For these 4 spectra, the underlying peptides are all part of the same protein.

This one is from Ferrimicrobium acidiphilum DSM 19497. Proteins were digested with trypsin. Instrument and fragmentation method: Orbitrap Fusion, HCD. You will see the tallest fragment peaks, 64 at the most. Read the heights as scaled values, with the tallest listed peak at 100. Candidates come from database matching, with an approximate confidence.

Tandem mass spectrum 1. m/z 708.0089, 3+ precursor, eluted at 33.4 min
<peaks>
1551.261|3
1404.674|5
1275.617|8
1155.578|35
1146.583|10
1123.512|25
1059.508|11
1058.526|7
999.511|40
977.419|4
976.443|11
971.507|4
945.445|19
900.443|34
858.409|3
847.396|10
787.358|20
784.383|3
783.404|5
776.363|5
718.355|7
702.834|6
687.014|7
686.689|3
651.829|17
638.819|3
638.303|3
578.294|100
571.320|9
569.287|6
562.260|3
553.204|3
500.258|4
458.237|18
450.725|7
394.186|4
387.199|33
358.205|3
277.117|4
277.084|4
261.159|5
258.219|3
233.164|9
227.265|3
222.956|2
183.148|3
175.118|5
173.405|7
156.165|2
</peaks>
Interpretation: VRESGEELVFEEM[Oxidation]LAPDR (confident, 99%)
Assigned peaks:
* 175.118 = y1
* 387.199 = y3
* 458.237 = y4
* 571.320 = y5
* 718.355 = y6
* 847.396 = y7
* 976.443 = y8
* 1123.512 = y9
* 562.260 = y9²⁺
* 787.358 = b7
* 394.186 = b7²⁺
* 900.443 = b8
* 450.725 = b8²⁺
* 999.511 = b9
* 500.258 = b9²⁺
* 1146.583 = b10
* 1275.617 = b11
* 1404.674 = b12
* 702.834 = b12²⁺
* 776.363 = b13²⁺
* 783.404 = y7-CH4SO
* 1059.508 = y9-CH4SO
* 277.084 = internal-EM[Oxidation]
* 277.117 = internal-FE

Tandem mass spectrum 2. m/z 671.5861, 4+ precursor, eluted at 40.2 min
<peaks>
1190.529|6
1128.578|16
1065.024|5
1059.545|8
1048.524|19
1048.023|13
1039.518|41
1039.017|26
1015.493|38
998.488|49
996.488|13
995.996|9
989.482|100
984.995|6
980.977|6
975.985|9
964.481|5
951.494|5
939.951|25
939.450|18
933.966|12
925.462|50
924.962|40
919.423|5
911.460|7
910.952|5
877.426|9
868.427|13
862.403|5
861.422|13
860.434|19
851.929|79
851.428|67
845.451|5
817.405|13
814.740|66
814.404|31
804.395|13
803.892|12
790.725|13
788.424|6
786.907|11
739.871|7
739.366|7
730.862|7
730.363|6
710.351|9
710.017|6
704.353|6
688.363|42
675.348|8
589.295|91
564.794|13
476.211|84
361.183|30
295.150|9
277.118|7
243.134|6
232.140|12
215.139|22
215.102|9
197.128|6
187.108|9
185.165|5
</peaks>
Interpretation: ELALEHLGVDERDIEFEVLDEGR (confident, 99%)
Assigned peaks:
* 232.140 = y2
* 361.183 = y3
* 476.211 = y4
* 589.295 = y5
* 295.150 = y5²⁺
* 688.363 = y6
* 817.405 = y7
* 964.481 = y8
* 803.892 = y13²⁺
* 939.450 = y16²⁺
* 995.996 = y17²⁺
* 710.017 = y18³⁺
* 790.725 = y20³⁺
* 814.404 = y21³⁺
* 243.134 = b2
* 739.366 = b13²⁺
* 860.434 = b15²⁺
* 933.966 = b16²⁺
* 998.488 = b17²⁺
* 1048.023 = b18²⁺
* 675.348 = b6-H2O
* 788.424 = b7-H2O
* 845.451 = b8-H2O
* 1059.545 = b10-H2O
* 730.363 = b13-H2O²⁺
* 730.862 = b13-NH3²⁺
* 786.907 = b14-H2O²⁺
* 851.428 = b15-H2O²⁺
* 924.962 = b16-H2O²⁺
* 989.482 = b17-H2O²⁺
* 1039.017 = b18-H2O²⁺
* 1039.518 = b18-NH3²⁺
* 215.139 = a2
* 187.108 = internal-VD-CO
* 215.102 = internal-VD
* 277.118 = internal-EF
* 710.351 = y18³⁺ isotope
* 739.871 = b13²⁺ isotope
* 804.395 = y13²⁺ isotope
* 814.740 = y21³⁺ isotope
* 851.929 = b15-H2O²⁺ isotope
* 925.462 = b16-H2O²⁺ isotope
* 939.951 = y16²⁺ isotope
* 1048.524 = b18²⁺ isotope

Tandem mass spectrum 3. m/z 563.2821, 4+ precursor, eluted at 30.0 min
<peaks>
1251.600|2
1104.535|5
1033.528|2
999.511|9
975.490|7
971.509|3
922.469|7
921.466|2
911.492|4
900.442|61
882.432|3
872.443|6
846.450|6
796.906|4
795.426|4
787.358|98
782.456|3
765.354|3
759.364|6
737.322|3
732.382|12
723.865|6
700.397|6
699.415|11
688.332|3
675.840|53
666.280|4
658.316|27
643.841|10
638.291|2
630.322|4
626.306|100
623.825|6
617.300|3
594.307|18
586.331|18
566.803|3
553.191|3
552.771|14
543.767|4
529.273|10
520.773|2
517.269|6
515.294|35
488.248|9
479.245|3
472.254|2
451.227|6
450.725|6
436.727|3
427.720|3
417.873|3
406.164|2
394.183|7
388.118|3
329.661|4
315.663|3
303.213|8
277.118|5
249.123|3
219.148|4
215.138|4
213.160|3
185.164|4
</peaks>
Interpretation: VRESGEELVFEEM[Oxidation]LAPDRK (confident, 99%)
Assigned peaks:
* 303.213 = y2
* 515.294 = y4
* 586.331 = y5
* 699.415 = y6
* 846.450 = y7
* 975.490 = y8
* 488.248 = y8²⁺
* 1104.535 = y9
* 552.771 = y9²⁺
* 1251.600 = y10
* 626.306 = y10²⁺
* 417.873 = y10³⁺
* 675.840 = y11²⁺
* 732.382 = y12²⁺
* 796.906 = y13²⁺
* 472.254 = b4
* 529.273 = b5
* 658.316 = b6
* 329.661 = b6²⁺
* 787.358 = b7
* 394.183 = b7²⁺
* 900.442 = b8
* 450.725 = b8²⁺
* 999.511 = b9
* 782.456 = y7-CH4SO
* 911.492 = y8-CH4SO
* 479.245 = y8-H2O²⁺
* 520.773 = y9-CH4SO²⁺
* 543.767 = y9-H2O²⁺
* 594.307 = y10-CH4SO²⁺
* 617.300 = y10-H2O²⁺
* 643.841 = y11-CH4SO²⁺
* 723.865 = y12-NH3²⁺
* 882.432 = b8-H2O
* 630.322 = a6
* 759.364 = a7
* 872.443 = a8
* 971.509 = a9
* 185.164 = internal-LV-CO
* 213.160 = internal-LV
* 249.123 = internal-FE-CO
* 277.118 = internal-FE
* 406.164 = internal-FEE
* 451.227 = b8²⁺ isotope

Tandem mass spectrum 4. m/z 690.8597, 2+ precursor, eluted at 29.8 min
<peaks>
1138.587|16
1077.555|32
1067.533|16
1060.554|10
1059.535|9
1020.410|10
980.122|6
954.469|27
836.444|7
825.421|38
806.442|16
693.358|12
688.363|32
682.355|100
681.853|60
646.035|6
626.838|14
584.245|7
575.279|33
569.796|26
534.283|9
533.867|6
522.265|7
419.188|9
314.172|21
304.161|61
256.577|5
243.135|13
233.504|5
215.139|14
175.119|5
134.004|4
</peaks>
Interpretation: ELALEHLGVDER (confident, 99%)
Assigned peaks:
* 175.119 = y1
* 304.161 = y2
* 419.188 = y3
* 575.279 = y5
* 688.363 = y6
* 825.421 = y7
* 954.469 = y8
* 534.283 = y9²⁺
* 1138.587 = y10
* 569.796 = y10²⁺
* 243.135 = b2
* 314.172 = b3
* 693.358 = b6
* 806.442 = b7
* 1077.555 = b10
* 215.139 = a2
* 681.853 = precursor-H2O²⁺

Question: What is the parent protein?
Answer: RNA-binding protein KhpB (khpB, A0A0D8FT43).

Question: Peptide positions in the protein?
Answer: ELALEHLGVDER (16-27), ELALEHLGVDERDIEFEVLDEGR (16-38), VRESGEELVFEEMLAPDR (229-246), VRESGEELVFEEMLAPDRK (229-247).

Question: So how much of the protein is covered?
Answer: That is 42 of 295 residues, so 14%.